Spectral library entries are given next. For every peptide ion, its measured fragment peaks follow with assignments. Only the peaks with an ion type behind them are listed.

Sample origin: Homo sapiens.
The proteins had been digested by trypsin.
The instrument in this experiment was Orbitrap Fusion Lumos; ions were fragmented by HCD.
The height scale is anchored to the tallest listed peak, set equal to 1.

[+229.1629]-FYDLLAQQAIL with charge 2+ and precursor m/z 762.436
120.080 0.175 immonium F
136.075 0.126 immonium Y
157.132 0.071 int(LA-CO)
172.107 0.032 int(AQ-CO)
185.127 0.041 int(LA)
200.102 0.192 int(AQ)
201.122 0.032 int(DL-CO)
229.116 0.037 int(DL)
230.169 0.274 tag ion
257.123 0.060 int(QQ)
313.186 0.051 int(LAQ)
328.160 0.078 int(AQQ)
377.237 0.062 b1
540.303 0.051 b2
655.328 0.633 b3
740.415 0.035 a4
750.398 0.024 b4-H2O
768.412 1.000 b4
853.501 0.072 a5
881.495 0.835 b5
924.541 0.025 a6
952.533 0.569 b6
1052.589 0.032 a7
1080.591 0.213 b7
1208.647 0.045 b8
How sure: firm

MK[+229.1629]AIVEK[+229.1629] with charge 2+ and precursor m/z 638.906
230.170 1.000 tag ion
376.278 0.415 y1
489.307 0.187 b2
505.322 0.174 y2
560.346 0.230 b3
573.388 0.147 y6++
604.391 0.196 y3
673.433 0.271 b4
717.478 0.122 y4
772.500 0.179 b5
788.514 0.209 y5
901.542 0.200 b6
How sure: firm

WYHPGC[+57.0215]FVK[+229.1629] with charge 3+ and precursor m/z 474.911
110.071 0.165 immonium H
120.081 0.382 immonium F
133.043 0.052 immonium C(cam)
136.076 0.027 immonium Y
155.082 0.029 int(PG)
159.092 0.205 immonium W
230.170 0.132 tag ion
235.119 0.046 int(HP)
273.135 0.048 int(YH-CO)
301.130 0.150 int(YH)
315.112 0.130 int(PGC[+57.0215])
332.140 0.034 b2-H2O
359.249 0.026 y1-NH3
376.276 1.000 y1
462.181 0.032 int(PGC[+57.0215]F)
468.764 0.039 y6++
469.198 0.040 b3-H2O
487.209 0.193 b3
622.412 0.144 y3
641.282 0.044 b5
773.313 0.031 a6
782.441 0.039 y4
801.312 0.071 b6
839.464 0.072 y5
920.390 0.032 a7
936.514 0.159 y6
948.379 0.030 b7
How sure: firm

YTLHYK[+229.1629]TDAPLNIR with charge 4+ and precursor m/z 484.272
110.071 0.350 immonium H
136.075 0.677 immonium Y
158.092 0.066 y1-NH3
175.118 0.373 y1
200.139 0.183 int(LN-CO)
223.155 0.061 int(LH-CO)
228.134 0.083 int(LN)
230.169 0.307 tag ion
237.123 0.133 a2
247.107 0.085 b2-H2O
251.149 0.131 int(LH)
265.118 0.076 b2
271.176 0.076 y2-NH3
273.133 0.056 int(HY-CO)
288.203 0.148 y2
301.129 0.081 int(HY)
306.695 0.237 y5++
325.187 0.091 int(PLN)
352.198 0.116 int(TLH)
385.220 0.192 y3-NH3
402.246 1.000 y3
417.891 0.069 b8+++
459.314 0.070 int(K[+229.1629]T)
515.261 0.068 b4
515.331 0.742 y4
518.296 0.143 b6++
519.630 0.055 y11+++
521.327 0.062 int(YK[+229.1629])
574.341 0.204 int(K[+229.1629]TD)
595.358 0.066 y5-NH3
612.383 0.599 y5
617.331 0.084 b8-H2O++
617.826 0.091 b8-NH3++
626.334 0.663 b8++
645.376 0.085 int(K[+229.1629]TDA)
652.845 0.064 b9-H2O++
661.852 0.450 b9++
683.422 0.141 y6
710.409 0.143 y10++
737.405 0.456 int(YK[+229.1629]TD)
How sure: firm